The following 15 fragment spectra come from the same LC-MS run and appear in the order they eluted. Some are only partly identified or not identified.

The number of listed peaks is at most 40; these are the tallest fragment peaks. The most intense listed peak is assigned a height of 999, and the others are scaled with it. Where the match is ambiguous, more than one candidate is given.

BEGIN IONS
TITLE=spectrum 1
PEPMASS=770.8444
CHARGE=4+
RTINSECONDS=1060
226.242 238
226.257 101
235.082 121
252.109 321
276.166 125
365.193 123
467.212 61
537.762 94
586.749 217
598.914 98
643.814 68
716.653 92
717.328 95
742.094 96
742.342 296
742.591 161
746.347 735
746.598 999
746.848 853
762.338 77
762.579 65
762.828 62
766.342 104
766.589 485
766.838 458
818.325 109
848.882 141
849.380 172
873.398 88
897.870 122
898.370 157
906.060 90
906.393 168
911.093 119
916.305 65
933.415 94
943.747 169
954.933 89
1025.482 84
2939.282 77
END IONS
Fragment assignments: 746.598 precursor-H3PO4++++ isotope; 746.848 precursor-H3PO4++++ 2nd isotope; 746.347 precursor-H3PO4++++; 766.589 precursor-NH3++++; 766.838 precursor-NH3++++ isotope; 252.109 b2; 586.749 y10++; 849.380 y16-H3PO4++ isotope; 943.747 y25+++; 906.393 y24+++ isotope; 898.370 y16++ isotope; 848.882 y16-H3PO4++; 276.166 y2; 365.193 b3; 897.870 y16++; 235.082 b2-NH3; 818.325 y8-H3PO4; 766.342 precursor-H2O++++; 598.914 y16+++; 933.415 b8; 537.762 y10-H3PO4++; 716.653 y19+++; 906.060 y24+++; 954.933 b17++; 1025.482 y19-H3PO4++; 643.814 b11++; 916.305 y8; 467.212 b8++
Peptide candidates: {"NHITNHSEPQKPSHDADKKGGS[Phospho]DDETR": 0.80, "NHITNHSEPQKPSHDADKKGGSDDET[Phospho]R": 0.05}
The site of the modification is ambiguous.

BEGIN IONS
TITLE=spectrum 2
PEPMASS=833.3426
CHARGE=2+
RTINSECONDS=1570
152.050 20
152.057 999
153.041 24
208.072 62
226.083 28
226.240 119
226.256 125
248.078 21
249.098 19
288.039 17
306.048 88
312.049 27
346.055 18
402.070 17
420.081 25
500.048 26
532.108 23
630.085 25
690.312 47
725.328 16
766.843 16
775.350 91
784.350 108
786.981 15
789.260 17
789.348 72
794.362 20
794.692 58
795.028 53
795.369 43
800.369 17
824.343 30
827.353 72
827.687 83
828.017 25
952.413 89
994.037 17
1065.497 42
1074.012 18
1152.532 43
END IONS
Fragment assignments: 784.350 precursor-H3PO4++; 952.413 y8; 789.348 y7; 690.312 y13-H3PO4++; 1152.532 y10; 1065.497 y9; 824.343 precursor-H2O++
Peptide candidates: {"TSSS[Phospho]ASLYSTSDHSR": 0.40, "TSS[Phospho]SASLYSTSDHSR": 0.40}
The site of the modification is ambiguous.

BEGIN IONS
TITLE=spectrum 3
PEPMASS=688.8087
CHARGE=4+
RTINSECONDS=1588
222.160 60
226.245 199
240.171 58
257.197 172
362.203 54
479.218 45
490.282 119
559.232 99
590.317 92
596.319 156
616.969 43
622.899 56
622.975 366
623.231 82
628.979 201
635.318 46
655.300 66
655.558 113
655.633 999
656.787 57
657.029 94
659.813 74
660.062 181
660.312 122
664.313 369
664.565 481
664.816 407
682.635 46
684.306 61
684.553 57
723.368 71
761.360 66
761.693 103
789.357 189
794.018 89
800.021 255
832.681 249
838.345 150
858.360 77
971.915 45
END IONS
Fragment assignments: 664.565 precursor-H3PO4++++ isotope; 664.816 precursor-H3PO4++++ 2nd isotope; 664.313 precursor-H3PO4++++; 832.681 y21+++; 789.357 y14-H3PO4++; 257.197 b2; 838.345 y14++; 490.282 b9-H3PO4++; 559.232 y14+++; 858.360 y7; 684.306 precursor-H2O++++; 240.171 b2-NH3; 684.553 precursor-NH3++++; 656.787 y22++++; 362.203 y3; 479.218 y8++; 971.915 y17-H3PO4++
Peptide candidates: {"KKPTEKPST[Phospho]PPS[Phospho]EEVVHDEDSQK": 0.55, "KKPTEKPS[Phospho]TPPS[Phospho]EEVVHDEDSQK": 0.25, "KKPT[Phospho]EKPSTPPS[Phospho]EEVVHDEDSQK": 0.05}
The site of the modification is ambiguous.

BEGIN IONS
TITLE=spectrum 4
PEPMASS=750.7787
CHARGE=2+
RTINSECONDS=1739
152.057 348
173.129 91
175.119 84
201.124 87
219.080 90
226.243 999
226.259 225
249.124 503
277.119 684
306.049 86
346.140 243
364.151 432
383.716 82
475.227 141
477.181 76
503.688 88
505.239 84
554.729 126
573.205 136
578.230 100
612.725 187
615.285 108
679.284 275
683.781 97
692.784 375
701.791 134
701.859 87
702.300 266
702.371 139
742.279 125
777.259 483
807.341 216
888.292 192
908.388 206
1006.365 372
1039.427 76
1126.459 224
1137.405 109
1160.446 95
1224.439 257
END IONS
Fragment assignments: 277.119 b2; 249.124 a2; 777.259 y7; 364.151 b3; 1006.365 y9; 679.284 y7-H3PO4; 1224.439 y11; 346.140 b3-H2O; 1126.459 y11-H3PO4; 807.341 y8-H3PO4; 908.388 y9-H3PO4; 888.292 y8-NH3; 612.725 y11++; 475.227 y5-H3PO4; 573.205 y5; 701.791 precursor-H3PO4++; 1137.405 y10; 578.230 b5-H2O; 1160.446 y11-CH4SO; 219.080 int. SM; 503.688 y9++; 175.119 y1; 477.181 b4-H2O; 1039.427 y10-H3PO4
Peptide candidates: {"FESMTQGM[Oxidation]GSSS[Phospho]R": 0.45, "FESMTQGM[Oxidation]GSS[Phospho]SR": 0.35, "FESMTQGM[Oxidation]GS[Phospho]SSR": 0.15}
The site of the modification is ambiguous.

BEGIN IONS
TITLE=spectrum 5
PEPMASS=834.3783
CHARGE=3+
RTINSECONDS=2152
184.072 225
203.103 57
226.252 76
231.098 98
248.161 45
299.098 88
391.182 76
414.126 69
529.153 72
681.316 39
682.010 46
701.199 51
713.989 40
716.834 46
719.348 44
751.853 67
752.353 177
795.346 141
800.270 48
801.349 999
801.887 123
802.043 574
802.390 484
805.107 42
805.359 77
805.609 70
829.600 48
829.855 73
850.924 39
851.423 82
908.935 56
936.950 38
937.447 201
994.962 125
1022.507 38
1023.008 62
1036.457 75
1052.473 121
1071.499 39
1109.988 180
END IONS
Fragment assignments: 231.098 b2; 1023.008 y19-H3PO4++ isotope; 203.103 a2; 248.161 y2; 1071.499 y19++; 1022.507 y19-H3PO4++
Peptide candidates: {"TEEPAKTEGTS[Phospho]GEKEEIVEETK": 0.25, "TEEPAKTEGT[Phospho]SGEKEEIVEETK": 0.10, "TEEPAKTEGTSGEKEEIVEET[Phospho]K": 0.10, "TEEPAKT[Phospho]EGTSGEKEEIVEETK": 0.10}
The site of the modification is ambiguous.

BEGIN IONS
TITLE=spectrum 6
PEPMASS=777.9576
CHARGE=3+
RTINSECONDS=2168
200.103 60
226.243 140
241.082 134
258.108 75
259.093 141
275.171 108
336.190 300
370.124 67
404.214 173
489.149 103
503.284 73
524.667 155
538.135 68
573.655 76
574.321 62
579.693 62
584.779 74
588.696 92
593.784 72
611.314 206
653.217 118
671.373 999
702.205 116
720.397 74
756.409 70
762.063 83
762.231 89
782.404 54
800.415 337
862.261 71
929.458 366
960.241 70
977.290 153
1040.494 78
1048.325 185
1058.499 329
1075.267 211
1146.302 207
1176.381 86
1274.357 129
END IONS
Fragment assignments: 671.373 y7; 929.458 y9; 800.415 y8; 1058.499 y10; 336.190 y7++; 1075.267 b8; 1146.302 b9; 1048.325 b9-H3PO4; 404.214 y4; 524.667 b9-H3PO4++; 977.290 b8-H3PO4; 259.093 int. EE; 241.082 int. EE-H2O; 1274.357 b10; 653.217 b11-H3PO4++; 702.205 b11++; 275.171 y3; 489.149 b8-H3PO4++; 588.696 b10-H3PO4++; 1176.381 b10-H3PO4; 1040.494 y10-H2O; 573.655 b9++; 258.108 int. QE; 584.779 y11-H2O++; 503.284 y5; 593.784 y11++; 862.261 b7-H3PO4; 960.241 b7; 538.135 b8++; 574.321 y6; 200.103 int. AQ; 782.404 y8-H2O
Peptide candidates: {"S[Phospho]TEHS[Phospho]EEDAQEEEPAVEGAK": 0.45, "ST[Phospho]EHS[Phospho]EEDAQEEEPAVEGAK": 0.40, "S[Phospho]T[Phospho]EHSEEDAQEEEPAVEGAK": 0.15}
The site of the modification is ambiguous.

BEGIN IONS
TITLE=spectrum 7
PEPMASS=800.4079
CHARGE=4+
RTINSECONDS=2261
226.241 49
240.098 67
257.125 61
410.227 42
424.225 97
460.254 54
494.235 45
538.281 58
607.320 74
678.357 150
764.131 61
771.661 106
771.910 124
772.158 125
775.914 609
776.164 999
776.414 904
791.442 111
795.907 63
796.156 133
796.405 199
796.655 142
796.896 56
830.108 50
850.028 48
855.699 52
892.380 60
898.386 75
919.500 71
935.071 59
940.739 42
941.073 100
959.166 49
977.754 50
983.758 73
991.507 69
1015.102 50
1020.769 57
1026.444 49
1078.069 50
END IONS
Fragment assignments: 776.164 precursor-H3PO4++++ isotope; 776.414 precursor-H3PO4++++ 2nd isotope; 775.914 precursor-H3PO4++++; 796.405 precursor-NH3++++ isotope; 678.357 y12-H2O++; 796.655 precursor-NH3++++ 2nd isotope; 796.156 precursor-NH3++++; 424.225 b7++; 991.507 b17++; 795.907 precursor-H2O++++; 257.125 y4++; 538.281 b9++; 1078.069 y20-H3PO4++; 494.235 int. HVEQ
Peptide candidates: {"KVQEQPHVEQESAFSTRPSPARPVS[Phospho]AKK": 0.20, "KVQEQPHVEQESAFSTRPS[Phospho]PARPVSAKK": 0.15, "KVQEQPHVEQES[Phospho]AFSTRPSPARPVSAKK": 0.10, "KVQEQPHVEQESAFS[Phospho]TRPSPARPVSAKK": 0.10}
The site of the modification is ambiguous.

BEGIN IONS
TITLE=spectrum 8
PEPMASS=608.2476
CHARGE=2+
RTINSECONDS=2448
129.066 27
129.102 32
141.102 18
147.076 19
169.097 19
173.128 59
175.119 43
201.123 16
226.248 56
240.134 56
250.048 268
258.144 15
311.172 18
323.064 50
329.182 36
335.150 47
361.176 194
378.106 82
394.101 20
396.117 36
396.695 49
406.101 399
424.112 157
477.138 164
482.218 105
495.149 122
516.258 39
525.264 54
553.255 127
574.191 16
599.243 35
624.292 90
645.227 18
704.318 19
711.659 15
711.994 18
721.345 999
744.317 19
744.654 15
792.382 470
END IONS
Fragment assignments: 721.345 y5; 361.176 y5++; 477.138 b4-H2O; 495.149 b4; 335.150 y2; 175.119 y1; 599.243 precursor-H2O++; 704.318 y5-NH3
Peptide candidates: {"T[Phospho]PSESWLC[Carbamidomethyl]R": 0.65, "TPS[Phospho]ESWLC[Carbamidomethyl]R": 0.10}
The site of the modification is ambiguous.

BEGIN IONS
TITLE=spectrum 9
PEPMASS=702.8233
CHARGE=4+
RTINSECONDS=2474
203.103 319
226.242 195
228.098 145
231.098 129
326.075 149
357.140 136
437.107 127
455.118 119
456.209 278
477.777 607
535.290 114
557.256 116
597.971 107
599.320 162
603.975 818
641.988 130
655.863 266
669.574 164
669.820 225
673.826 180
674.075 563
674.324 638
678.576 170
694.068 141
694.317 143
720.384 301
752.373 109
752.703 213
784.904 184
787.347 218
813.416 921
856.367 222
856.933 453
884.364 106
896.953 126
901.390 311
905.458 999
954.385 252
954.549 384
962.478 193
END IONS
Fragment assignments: 905.458 y16++; 813.416 y14++; 603.975 y16+++; 477.777 y8++; 856.933 y15++; 954.549 y8; 203.103 int. TT; 901.390 b9-H3PO4; 720.384 y12++; 456.209 b5-H3PO4; 655.863 y11++; 787.347 b8-H3PO4; 752.703 y20+++ isotope; 962.478 y17++; 784.904 y13++; 599.320 y10++; 326.075 b3; 228.098 b3-H3PO4; 357.140 b4-H3PO4; 641.988 y17+++; 231.098 int. TE; 437.107 b4-H2O; 896.953 y16-NH3++; 455.118 b4; 557.256 b6-H3PO4; 535.290 y9++; 752.373 y20+++
Peptide candidates: {"S[Phospho]GTEVTTENPSGEELQDPSQRPNKK": 0.65, "SGT[Phospho]EVTTENPSGEELQDPSQRPNKK": 0.30}
The site of the modification is ambiguous.

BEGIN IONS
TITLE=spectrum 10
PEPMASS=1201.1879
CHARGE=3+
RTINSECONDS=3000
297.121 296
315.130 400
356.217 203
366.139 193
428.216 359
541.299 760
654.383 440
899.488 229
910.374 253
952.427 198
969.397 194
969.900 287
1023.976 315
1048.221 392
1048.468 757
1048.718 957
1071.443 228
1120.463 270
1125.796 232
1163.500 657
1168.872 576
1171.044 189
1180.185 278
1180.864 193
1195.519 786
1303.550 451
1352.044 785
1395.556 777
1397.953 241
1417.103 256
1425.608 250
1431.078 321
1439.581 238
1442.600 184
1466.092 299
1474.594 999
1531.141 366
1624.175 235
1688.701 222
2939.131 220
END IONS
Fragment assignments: 1474.594 y28++; 1195.519 precursor-NH3+++; 1352.044 y25++; 1395.556 y26++; 541.299 b5; 1163.500 y10; 654.383 b6; 315.130 int. EGQ; 1531.141 y29++; 428.216 int. IEGQ; 1431.078 y27++; 1466.092 y28-NH3++; 297.121 int. EGQ-H2O; 1425.608 y28-H3PO4++; 1125.796 y32+++; 899.488 b9; 356.217 b3; 1171.044 b24-H3PO4++; 1442.600 y28-CH4SO++
Peptide candidates: {"LIEGQISASPASEEAGQNGHHASS[Phospho]PQAEEM[Oxidation]GETR": 0.45, "LIEGQISASPASEEAGQNGHHAS[Phospho]SPQAEEM[Oxidation]GETR": 0.10}
The site of the modification is ambiguous.

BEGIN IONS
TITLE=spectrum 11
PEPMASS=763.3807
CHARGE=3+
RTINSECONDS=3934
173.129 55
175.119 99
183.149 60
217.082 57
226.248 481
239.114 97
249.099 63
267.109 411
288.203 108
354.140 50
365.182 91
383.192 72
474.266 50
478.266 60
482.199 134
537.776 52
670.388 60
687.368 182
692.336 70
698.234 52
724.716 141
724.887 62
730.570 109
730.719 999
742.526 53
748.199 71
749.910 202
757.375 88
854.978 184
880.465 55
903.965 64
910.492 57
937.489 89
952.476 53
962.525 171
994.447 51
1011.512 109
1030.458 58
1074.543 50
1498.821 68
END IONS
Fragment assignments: 730.719 precursor-H3PO4+++; 267.109 b2; 749.910 y14-H3PO4++; 854.978 y16-H3PO4++; 962.525 y18-H3PO4++; 482.199 b4; 1011.512 y18++; 288.203 y2; 175.119 y1; 239.114 a2; 937.489 y9-H3PO4; 757.375 precursor-H2O+++; 692.336 b6; 1498.821 y14-H3PO4; 903.965 y16++; 249.099 b2-H2O; 217.082 int. ES; 880.465 y8-H3PO4; 537.776 y10-H3PO4++; 1074.543 y10-H3PO4; 354.140 b3; 474.266 y4
Peptide candidates: {"HESQPIPLLTHGHT[Phospho]VSGEIR": 0.50, "HESQPIPLLTHGHTVS[Phospho]GEIR": 0.45}
The site of the modification is ambiguous.

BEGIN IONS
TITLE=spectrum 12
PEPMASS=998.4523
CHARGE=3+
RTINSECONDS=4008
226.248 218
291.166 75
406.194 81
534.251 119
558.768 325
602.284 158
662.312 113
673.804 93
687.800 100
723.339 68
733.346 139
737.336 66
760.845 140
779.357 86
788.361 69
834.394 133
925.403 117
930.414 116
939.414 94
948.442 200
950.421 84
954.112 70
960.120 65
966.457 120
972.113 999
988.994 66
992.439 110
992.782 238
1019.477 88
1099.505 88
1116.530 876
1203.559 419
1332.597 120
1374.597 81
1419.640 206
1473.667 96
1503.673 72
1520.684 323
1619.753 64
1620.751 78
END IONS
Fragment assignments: 1116.530 y11; 1203.559 y12; 558.768 y11++; 1520.684 y15; 992.782 precursor-NH3+++; 1419.640 y14; 948.442 y9; 602.284 y12++; 760.845 y15++; 733.346 y7; 834.394 y8; 1332.597 y13; 534.251 y5; 925.403 b8; 662.312 y6; 687.800 b12++; 1473.667 b13; 939.414 b17++; 1099.505 y11-NH3; 1019.477 y10; 1374.597 b12; 406.194 y4; 1620.751 y16 isotope; 291.166 y3; 737.336 b13++; 1619.753 y16
Peptide candidates: {"LSKS[Phospho]DNSLSSQFVTSESPANTAQQDSGK": 0.35, "LS[Phospho]KSDNSLSSQFVTSESPANTAQQDSGK": 0.35, "LSKSDNS[Phospho]LSSQFVTSESPANTAQQDSGK": 0.20}
The site of the modification is ambiguous.

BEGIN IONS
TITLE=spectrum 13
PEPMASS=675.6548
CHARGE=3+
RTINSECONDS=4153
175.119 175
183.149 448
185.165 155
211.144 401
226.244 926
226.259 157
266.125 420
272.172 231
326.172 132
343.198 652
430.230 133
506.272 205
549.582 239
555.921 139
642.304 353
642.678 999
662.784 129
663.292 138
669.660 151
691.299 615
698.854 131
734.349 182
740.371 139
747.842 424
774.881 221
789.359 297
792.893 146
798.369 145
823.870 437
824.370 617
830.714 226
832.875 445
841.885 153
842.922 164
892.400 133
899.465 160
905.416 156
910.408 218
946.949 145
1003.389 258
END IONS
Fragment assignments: 343.198 y3; 691.299 b12++; 832.875 b15-H2O++; 747.842 b13++; 266.125 b2; 789.359 b14-H2O++; 841.885 b15++; 792.893 b15-H3PO4++; 798.369 b14++; 946.949 b17++; 663.292 b11++ isotope; 430.230 y4; 326.172 y3-NH3; 698.854 b13-H3PO4++; 662.784 b11++
Peptide candidates: {"HQPLHSLS[Phospho]SQEGLTSPIN": 0.35, "HQPLHSLSS[Phospho]QEGLTSPIN": 0.30, "HQPLHS[Phospho]LSSQEGLTSPIN": 0.30}
The site of the modification is ambiguous.

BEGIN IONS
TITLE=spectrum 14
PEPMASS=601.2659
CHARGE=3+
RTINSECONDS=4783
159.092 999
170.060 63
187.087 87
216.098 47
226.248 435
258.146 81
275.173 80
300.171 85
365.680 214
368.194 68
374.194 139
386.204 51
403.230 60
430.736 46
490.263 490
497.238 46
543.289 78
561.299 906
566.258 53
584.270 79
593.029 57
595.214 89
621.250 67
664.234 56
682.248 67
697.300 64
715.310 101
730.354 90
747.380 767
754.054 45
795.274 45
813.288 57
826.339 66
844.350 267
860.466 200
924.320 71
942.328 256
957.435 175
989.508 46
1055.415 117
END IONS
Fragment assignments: 159.092 immonium W; 561.299 y5; 747.380 y6; 490.263 y4; 844.350 b8-H3PO4; 942.328 b8; 365.680 y6-NH3++; 860.466 y7; 957.435 b9-H3PO4; 374.194 y6++; 1055.415 b9; 715.310 b7-H3PO4; 730.354 y6-NH3; 595.214 b5; 300.171 int. LW; 258.146 y2-NH3; 275.173 y2; 584.270 b6-H3PO4; 543.289 y5-H2O; 924.320 b8-H2O; 368.194 b4-H3PO4; 682.248 b6; 403.230 y3; 813.288 b7; 664.234 b6-H2O; 386.204 y3-NH3; 216.098 int. SQ; 497.238 b5-H3PO4; 989.508 y8; 430.736 y7++; 795.274 b7-H2O
Peptide candidates: {"INS[Phospho]AESMELWASQQK": 0.99}

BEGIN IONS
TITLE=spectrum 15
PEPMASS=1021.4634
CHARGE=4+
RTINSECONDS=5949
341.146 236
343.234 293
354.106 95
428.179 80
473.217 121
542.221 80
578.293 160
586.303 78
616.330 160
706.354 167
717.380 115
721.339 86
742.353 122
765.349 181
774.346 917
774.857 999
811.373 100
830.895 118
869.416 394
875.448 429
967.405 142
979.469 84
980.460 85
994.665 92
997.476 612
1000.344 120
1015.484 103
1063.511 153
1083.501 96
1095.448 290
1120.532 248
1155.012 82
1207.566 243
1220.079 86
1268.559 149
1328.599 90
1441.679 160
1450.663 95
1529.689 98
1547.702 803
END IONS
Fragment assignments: 774.346 y17++; 1547.702 y17; 997.476 b9-H3PO4; 875.448 y9; 869.416 b8-H3PO4; 343.234 y3; 1095.448 b9; 1120.532 y12; 1207.566 y13; 341.146 int. PGGE; 765.349 y17-H2O++; 706.354 b7-H3PO4; 578.293 b6-H3PO4; 616.330 y6; 1063.511 y11; 742.353 int. PPQQYQ; 473.217 int. LNMN; 830.895 y18++; 717.380 y7; 1529.689 y17-H2O; 354.106 b3; 1450.663 y16; 428.179 int. PGGES
Peptide candidates: {"SVS[Phospho]PPQQYQPNSAGENSVLNMNLPGGESGGMTGTGSEPVK": 0.55, "S[Phospho]VSPPQQYQPNSAGENSVLNMNLPGGESGGMTGTGSEPVK": 0.35}
The site of the modification is ambiguous.

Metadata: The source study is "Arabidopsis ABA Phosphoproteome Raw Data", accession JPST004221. The sample was prepared from Arabidopsis thaliana. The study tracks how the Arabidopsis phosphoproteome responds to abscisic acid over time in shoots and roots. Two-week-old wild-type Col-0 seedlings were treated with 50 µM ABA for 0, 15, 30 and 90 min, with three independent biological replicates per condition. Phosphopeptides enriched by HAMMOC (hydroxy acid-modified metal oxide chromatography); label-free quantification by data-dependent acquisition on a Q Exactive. Peptides were generated by digestion with trypsin. Spectra were acquired by HCD fragmentation; the instrument was Q Exactive.